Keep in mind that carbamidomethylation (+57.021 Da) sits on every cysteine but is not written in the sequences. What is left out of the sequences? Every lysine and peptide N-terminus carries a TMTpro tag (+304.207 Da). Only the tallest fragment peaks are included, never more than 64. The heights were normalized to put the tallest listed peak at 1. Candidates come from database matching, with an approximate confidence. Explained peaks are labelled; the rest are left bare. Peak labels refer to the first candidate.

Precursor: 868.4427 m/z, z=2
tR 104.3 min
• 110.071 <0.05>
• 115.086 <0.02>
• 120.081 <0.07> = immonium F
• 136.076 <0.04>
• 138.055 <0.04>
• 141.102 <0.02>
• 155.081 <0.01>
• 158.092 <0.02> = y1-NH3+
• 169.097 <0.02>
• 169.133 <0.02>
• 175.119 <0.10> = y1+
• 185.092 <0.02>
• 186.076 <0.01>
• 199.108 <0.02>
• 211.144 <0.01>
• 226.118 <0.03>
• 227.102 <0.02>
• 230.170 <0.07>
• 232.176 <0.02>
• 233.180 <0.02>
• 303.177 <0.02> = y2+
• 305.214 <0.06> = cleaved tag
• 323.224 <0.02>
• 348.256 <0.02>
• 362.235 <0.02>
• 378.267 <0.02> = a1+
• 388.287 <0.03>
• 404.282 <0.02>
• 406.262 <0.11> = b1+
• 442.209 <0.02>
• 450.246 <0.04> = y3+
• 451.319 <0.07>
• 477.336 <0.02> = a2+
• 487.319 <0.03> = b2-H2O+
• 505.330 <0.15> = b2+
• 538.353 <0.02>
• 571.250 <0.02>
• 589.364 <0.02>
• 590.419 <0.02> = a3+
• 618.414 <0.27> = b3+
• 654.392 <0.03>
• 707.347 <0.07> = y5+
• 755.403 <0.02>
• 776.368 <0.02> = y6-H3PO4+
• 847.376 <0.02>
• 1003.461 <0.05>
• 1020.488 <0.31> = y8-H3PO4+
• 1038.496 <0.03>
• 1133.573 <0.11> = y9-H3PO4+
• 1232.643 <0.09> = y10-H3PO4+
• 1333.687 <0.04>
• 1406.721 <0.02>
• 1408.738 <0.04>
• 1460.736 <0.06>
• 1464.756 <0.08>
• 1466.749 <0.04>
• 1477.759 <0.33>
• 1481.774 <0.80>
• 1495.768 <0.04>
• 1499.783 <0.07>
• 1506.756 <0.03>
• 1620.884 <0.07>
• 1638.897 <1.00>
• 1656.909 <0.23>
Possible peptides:
* TVLPFS[Phospho]QEFQR - 99%
Chemical formula: C70[13C]7H120N17[15N]2O24P
Monoisotopic mass: 1734.8667 Da
Precursor mass error: +2.4 ppm
Explained intensity: 29%
Cleavages seen: 7 of 10
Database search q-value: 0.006
Neutral mass: 1734.871 Da
Stretches of unproven order: P4-S6, Q7-E8

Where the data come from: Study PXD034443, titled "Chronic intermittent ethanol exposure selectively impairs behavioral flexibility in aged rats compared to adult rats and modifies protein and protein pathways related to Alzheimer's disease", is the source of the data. Derived from Rattus norvegicus. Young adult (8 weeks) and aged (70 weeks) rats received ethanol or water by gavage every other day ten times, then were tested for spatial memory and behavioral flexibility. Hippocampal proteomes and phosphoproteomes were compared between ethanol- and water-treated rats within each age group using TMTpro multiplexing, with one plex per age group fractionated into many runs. Conditions of this sample: material: hippocampus; time: aged (70 weeks old at start); extract: phosphopeptide enrichment; tmt mix: ethanol gavage and water gavage rats; fraction: 4. Peptides were produced with trypsin as the protease. Spectra from Q Exactive HF.